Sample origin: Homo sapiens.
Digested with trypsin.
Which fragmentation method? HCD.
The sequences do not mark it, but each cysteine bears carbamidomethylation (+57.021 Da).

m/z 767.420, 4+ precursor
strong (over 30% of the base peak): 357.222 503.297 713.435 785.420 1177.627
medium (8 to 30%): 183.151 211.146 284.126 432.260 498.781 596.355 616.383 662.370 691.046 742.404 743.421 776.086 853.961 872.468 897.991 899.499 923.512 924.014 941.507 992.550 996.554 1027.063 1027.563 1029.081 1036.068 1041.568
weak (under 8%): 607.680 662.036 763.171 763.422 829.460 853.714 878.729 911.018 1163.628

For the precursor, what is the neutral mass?
Computed: 3065.651 Da. Method: (m/z − 1.00728) × 4.

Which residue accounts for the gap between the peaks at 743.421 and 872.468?
The spacing comes out at 129.047. That corresponds to glutamate (E), residue mass 129.043.

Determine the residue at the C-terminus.
R = arginine.

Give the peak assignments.
713.435	y7
357.222	y7 2+
1177.627	b21 2+
503.297	y5
785.420	b21 3+
498.781	y10 2+
1036.068	b18 2+
996.554	y10
872.468	b7
284.126	PGE internal
1027.563	b18-H2O 2+ isotope
616.383	y6
432.260	y4
899.499	y9
691.046	b18 3+
941.507	y18 2+
183.151	PL-CO internal
1041.568	y20 2+
1027.063	b18-H2O 2+
992.550	b17 2+
662.370	b17 3+ isotope
897.991	y17 2+
743.421	b6
596.355	b5
211.146	PL internal
742.404	b20 3+
829.460	y16 2+
607.680	b16 3+
911.018	b16 2+
763.171	p-NH3 4+
662.036	b17 3+
763.422	p-NH3 4+ isotope

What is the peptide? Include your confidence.
(+42.01)-GRVQLFEISLSHGRVVYSPGEPLAGTVR (confidence 0.99)

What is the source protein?
Arrestin domain-containing protein 1 (ARRDC1, Q8N5I2), residues 2 to 29.

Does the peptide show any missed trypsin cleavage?
Yes, 2: after R2 and R14.

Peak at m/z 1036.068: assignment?
The ion b18 2+ accounts for m/z 1036.068: the first 18 residues (GRVQLFEISLSHGRVVYS), charge 2+.

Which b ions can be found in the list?
b5, b6, b7, b16, b17, b18, b20 and b21.